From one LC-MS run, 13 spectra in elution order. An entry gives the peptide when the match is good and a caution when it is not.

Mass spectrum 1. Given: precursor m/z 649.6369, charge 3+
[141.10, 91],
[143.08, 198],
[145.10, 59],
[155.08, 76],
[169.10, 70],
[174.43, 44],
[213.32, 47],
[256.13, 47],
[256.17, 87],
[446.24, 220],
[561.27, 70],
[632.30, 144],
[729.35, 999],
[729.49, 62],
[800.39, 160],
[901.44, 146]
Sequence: AAIEDSESATATAPADSSPR, very likely
Theoretical neutral mass: 1945.8865 Da; Explained intensity: 87%; Bonds covered: 8 of 19; Precursor neutral mass: 1945.889 Da; Residues the ladder does not order: E4-A11, S17-R20
Fragment matches: 141.10 [internal AP-CO]; 143.08 [b2]; 169.10 [internal AP]; 256.17 [b3]; 446.24 [y4]; 561.27 [y5]; 632.30 [y6]; 729.35 [y7]; 800.39 [y8]; 901.44 [y9]

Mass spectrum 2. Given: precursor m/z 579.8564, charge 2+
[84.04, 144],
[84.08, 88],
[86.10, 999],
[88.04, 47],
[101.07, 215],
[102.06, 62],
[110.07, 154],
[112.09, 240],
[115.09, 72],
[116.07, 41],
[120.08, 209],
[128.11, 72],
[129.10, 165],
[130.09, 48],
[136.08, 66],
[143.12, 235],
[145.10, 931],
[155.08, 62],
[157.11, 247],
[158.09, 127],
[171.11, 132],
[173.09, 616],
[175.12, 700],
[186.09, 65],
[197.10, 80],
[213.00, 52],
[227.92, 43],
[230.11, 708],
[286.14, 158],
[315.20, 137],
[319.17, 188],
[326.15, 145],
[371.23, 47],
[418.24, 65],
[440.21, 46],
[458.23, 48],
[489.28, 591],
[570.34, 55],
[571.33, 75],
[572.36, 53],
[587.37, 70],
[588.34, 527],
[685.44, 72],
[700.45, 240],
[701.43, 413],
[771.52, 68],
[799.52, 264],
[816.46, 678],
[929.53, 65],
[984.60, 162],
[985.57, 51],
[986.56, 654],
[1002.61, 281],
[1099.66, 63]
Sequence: RGLFLLVGQR, near certain
Theoretical neutral mass: 1157.7033 Da; Explained intensity: 36%; Bonds covered: 6 of 9; Precursor neutral mass: 1157.698 Da; Residues the ladder does not order: G2-F4, G8-Q9
Fragment matches: 84.04 [imm Q-NH3]; 86.10 [imm L/I]; 101.07 [imm Q]; 112.09 [imm R-NH3]; 120.08 [imm F]; 157.11 [y1-H2O]; 158.09 [y1-NH3]; 175.12 [y1]; 197.10 [b2-NH3]; 570.34 [b5-NH3]; 572.36 [y5]; 587.37 [b5]; 685.44 [y6]; 700.45 [b6]; 799.52 [b7]; 984.60 [b9]; 985.57 [y9-NH3]; 1002.61 [y9]
Probably co-isolated: TAGLDLVAVGSR (2+, m/z 579.83): 173.09 [b2]; 230.11 [b3]; 319.17 [y3]; 418.24 [y4]; 489.28 [y5]; 588.34 [y6]; 701.43 [y7]; 816.46 [y8]; 986.56 [y10]

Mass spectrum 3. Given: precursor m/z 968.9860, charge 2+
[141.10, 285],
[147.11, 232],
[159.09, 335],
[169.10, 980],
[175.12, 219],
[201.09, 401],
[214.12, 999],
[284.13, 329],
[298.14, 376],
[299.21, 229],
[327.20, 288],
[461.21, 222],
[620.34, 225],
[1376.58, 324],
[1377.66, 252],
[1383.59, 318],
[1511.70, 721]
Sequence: AAALVKDYSDDDIWNLK, very likely
Theoretical neutral mass: 1935.9578 Da; Explained intensity: 45%; Bonds covered: 5 of 16; Precursor neutral mass: 1935.957 Da; Residues the ladder does not order: K6-I13, W14-L16
Fragment matches: 147.11 [y1]; 159.09 [imm W]; 214.12 [b3]; 299.21 [a4]; 327.20 [b4]; 1377.66 [b13]; 1511.70 [y12]

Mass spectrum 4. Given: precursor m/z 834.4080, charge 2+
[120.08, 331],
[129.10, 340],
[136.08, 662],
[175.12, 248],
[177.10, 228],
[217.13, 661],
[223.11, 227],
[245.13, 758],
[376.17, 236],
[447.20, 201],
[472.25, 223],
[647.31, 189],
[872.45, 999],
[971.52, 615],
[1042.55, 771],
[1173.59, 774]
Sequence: SYPFMAVTLADEAPR, very likely
Theoretical neutral mass: 1666.8025 Da; Explained intensity: 90%; Bonds covered: 6 of 14; Protein match: UvrABC system protein C (uvrC, A0A4Y4B2Y4); Precursor neutral mass: 1666.801 Da; Residues the ladder does not order: S1-F4, T8-D11, E12-P14
Fragment matches: 120.08 [imm F]; 136.08 [imm Y]; 175.12 [y1]; 217.13 [internal PF-CO]; 223.11 [a2]; 245.13 [internal PF]; 376.17 [internal PFM]; 447.20 [internal PFMA]; 472.25 [y4]; 872.45 [y8]; 971.52 [y9]; 1042.55 [y10]; 1173.59 [y11]

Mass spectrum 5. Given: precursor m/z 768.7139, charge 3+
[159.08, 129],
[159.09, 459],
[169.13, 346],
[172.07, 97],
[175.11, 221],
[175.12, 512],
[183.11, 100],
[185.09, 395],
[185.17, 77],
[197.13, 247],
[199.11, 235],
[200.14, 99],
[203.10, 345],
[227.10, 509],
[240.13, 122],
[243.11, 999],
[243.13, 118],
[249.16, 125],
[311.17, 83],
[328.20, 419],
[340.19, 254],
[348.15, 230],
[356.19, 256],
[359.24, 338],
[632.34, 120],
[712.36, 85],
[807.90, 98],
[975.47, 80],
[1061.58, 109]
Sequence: AGNIIEM[Oxidation]DDLREWLGTDALR, very likely
Theoretical neutral mass: 2303.1216 Da; Explained intensity: 43%; Bonds covered: 5 of 19; Precursor neutral mass: 2303.120 Da; Residues the ladder does not order: A1-N3, I5-L14, G15-D17, A18-L19
Fragment matches: 159.09 [imm W]; 175.12 [y1]; 243.11 [b3]; 328.20 [a4]; 356.19 [b4]; 359.24 [y3]; 632.34 [y6]

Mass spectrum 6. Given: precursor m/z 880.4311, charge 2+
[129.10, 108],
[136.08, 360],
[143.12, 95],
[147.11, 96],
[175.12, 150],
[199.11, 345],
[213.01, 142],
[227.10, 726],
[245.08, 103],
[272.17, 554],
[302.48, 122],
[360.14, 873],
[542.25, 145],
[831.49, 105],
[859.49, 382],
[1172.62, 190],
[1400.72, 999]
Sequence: TFMRPLLPTDLDPED, toss-up
Precursor neutral mass: 1758.848 Da
Fragment matches: 199.11 [internal PT]; 227.10 [internal PE]; 245.08 [y2-H2O]; 360.14 [y3]; 542.25 [internal PTDLD]; 831.49 [a7]; 859.49 [b7]; 1172.62 [b10]; 1400.72 [b12]

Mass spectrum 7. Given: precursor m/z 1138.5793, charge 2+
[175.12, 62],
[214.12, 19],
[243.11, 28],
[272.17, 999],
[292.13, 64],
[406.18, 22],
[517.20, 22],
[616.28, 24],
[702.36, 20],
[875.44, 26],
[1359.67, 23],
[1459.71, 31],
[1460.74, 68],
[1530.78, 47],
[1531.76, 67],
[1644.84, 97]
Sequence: GAYQNVLATNEQIATMIADPR, very likely
Theoretical neutral mass: 2275.1267 Da; Explained intensity: 83%; Bonds covered: 6 of 20; Precursor neutral mass: 2275.144 Da; Residues the ladder does not order: G1-Y3, Q4-L7, T9-T15, M16-D19
Fragment matches: 175.12 [y1]; 214.12 [internal NV]; 243.11 [internal QN]; 272.17 [y2]; 292.13 [b3]; 406.18 [internal YQN]; 517.20 [b5-NH3]; 616.28 [b6-NH3]; 702.36 [y6]; 1459.71 [y13]; 1530.78 [y14]

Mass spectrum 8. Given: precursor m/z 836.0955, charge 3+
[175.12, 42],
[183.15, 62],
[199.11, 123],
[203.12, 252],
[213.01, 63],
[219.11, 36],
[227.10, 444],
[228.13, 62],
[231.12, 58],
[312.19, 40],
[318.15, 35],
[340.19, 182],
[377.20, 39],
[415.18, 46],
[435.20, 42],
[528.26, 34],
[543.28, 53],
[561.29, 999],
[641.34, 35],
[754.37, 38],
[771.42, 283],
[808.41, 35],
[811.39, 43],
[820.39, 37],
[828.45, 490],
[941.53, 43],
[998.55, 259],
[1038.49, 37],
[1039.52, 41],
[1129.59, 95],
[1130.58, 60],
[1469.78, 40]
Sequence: MVSFAFAGVQPEIMGIGPIPSTEK, very likely
Theoretical neutral mass: 2505.2648 Da; Explained intensity: 86%; Bonds covered: 11 of 23; Precursor neutral mass: 2505.265 Da; Residues the ladder does not order: M1-V2, F4-A7, V9-I13, P18-I19, P20-S21, T22-K24
Fragment matches: 199.11 [internal PE-CO]; 203.12 [a2]; 219.11 [internal FA]; 227.10 [internal PE]; 228.13 [internal VQ]; 231.12 [b2]; 318.15 [b3]; 340.19 [internal PEI]; 377.20 [y3]; 415.18 [internal PSTE]; 543.28 [y5-H2O]; 561.29 [y5]; 754.37 [b7]; 771.42 [y7]; 811.39 [b8]; 828.45 [y8]; 941.53 [y9]; 998.55 [y10]; 1129.59 [y11]

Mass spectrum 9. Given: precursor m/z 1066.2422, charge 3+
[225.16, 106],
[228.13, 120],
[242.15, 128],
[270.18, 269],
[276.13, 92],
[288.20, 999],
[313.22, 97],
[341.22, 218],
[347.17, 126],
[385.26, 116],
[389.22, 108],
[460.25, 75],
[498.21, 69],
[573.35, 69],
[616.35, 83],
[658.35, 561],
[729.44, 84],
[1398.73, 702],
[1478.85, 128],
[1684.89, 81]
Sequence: IGVAFQLLDDVIDLSAKPEETGKVPGTDLR, very likely
Theoretical neutral mass: 3195.7027 Da; Explained intensity: 87%; Bonds covered: 8 of 29; Precursor neutral mass: 3195.705 Da; Residues the ladder does not order: I1-V3, F5-Q6, L8-L14, S15-K17, P18-V24, P25-D28, L29-R30
Fragment matches: 228.13 [internal GVA]; 242.15 [internal QL]; 270.18 [b3]; 276.13 [internal FQ]; 288.20 [y2]; 313.22 [a4]; 341.22 [b4]; 347.17 [internal AFQ]; 389.22 [internal FQL]; 616.35 [b6]; 658.35 [y6]; 729.44 [b7]; 1398.73 [y13]; 1684.89 [y16]

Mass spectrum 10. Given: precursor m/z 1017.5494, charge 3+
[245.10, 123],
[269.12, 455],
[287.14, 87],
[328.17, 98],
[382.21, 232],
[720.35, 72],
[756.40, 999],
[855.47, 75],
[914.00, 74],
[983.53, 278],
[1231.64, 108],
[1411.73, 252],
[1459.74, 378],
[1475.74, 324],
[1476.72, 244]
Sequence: AQSIPM[Oxidation]VVALIAGQPVPMFTGAVPEQQVR, toss-up; else AQSIPMVVALIAGQPVPM[Oxidation]FTGAVPEQQVR, long shot
These differ only in where the modification sits.
Precursor neutral mass: 3049.626 Da
Fragment matches (top candidate): 245.10 [internal PM[Oxidation]]; 269.12 [b3-H2O]; 287.14 [b3]; 328.17 [internal VPM]; 382.21 [b4-H2O]; 756.40 [y6]; 855.47 [y7]; 983.53 [y9]; 1231.64 [y11]; 1459.74 [y13]

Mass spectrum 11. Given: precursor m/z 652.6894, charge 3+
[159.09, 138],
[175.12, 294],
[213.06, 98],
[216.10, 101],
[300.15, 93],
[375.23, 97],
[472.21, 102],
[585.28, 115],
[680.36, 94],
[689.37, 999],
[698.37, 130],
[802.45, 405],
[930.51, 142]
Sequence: LGDDALILSQQLGAWISR, very likely
Theoretical neutral mass: 1955.0476 Da; Explained intensity: 97%; Bonds covered: 8 of 17; Precursor neutral mass: 1955.046 Da; Residues the ladder does not order: L1-A5, L8-Q10, G13-W15, I16-S17
Fragment matches: 159.09 [imm W]; 175.12 [y1]; 216.10 [internal SQ]; 300.15 [internal DAL]; 375.23 [y3]; 472.21 [b5]; 585.28 [b6]; 680.36 [b7-H2O]; 689.37 [y6]; 698.37 [b7]; 802.45 [y7]; 930.51 [y8]

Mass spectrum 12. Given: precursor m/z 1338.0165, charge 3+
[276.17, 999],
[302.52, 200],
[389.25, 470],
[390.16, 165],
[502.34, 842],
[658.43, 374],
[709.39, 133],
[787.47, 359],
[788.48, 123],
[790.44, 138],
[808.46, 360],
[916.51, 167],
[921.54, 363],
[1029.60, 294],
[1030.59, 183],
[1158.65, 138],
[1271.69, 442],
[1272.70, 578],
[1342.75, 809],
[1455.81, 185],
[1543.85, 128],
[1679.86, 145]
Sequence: AEGAGPILVIGTTNDPATPYEWSESLANQLEEGVLITR, very likely
Theoretical neutral mass: 4011.0113 Da; Explained intensity: 84%; Bonds covered: 13 of 37; Precursor neutral mass: 4011.028 Da; Residues the ladder does not order: A1-L8, G11-S25, N28-Q29, G33-V34, T37-R38
Fragment matches: 276.17 [y2]; 389.25 [y3]; 502.34 [y4]; 658.43 [y6]; 709.39 [b8]; 787.47 [y7]; 808.46 [b9]; 916.51 [y8]; 921.54 [b10]; 1029.60 [y9]; 1271.69 [y11]; 1272.70 [y11 isotope]; 1342.75 [y12]; 1455.81 [y13]

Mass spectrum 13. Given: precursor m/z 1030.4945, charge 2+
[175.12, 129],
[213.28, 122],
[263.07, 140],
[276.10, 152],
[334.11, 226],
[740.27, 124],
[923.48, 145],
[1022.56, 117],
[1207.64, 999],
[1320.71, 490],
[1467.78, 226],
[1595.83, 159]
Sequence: DM[Oxidation]AMQFLGQVLEYTLER, near certain
Theoretical neutral mass: 2058.9754 Da; Explained intensity: 91%; Bonds covered: 9 of 16; Precursor neutral mass: 2058.974 Da; Residues the ladder does not order: D1-M2, G8-Q9, L11-E16
Fragment matches: 175.12 [y1]; 263.07 [b2]; 334.11 [b3]; 740.27 [b6]; 923.48 [y7]; 1022.56 [y8]; 1207.64 [y10]; 1320.71 [y11]; 1467.78 [y12]; 1595.83 [y13]

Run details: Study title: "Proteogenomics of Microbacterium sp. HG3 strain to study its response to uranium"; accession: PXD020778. Organism(s): Microbacterium sp. Experimental condition: strain: HG3. The enzyme used for digestion was trypsin. MS instrument: Q Exactive HF.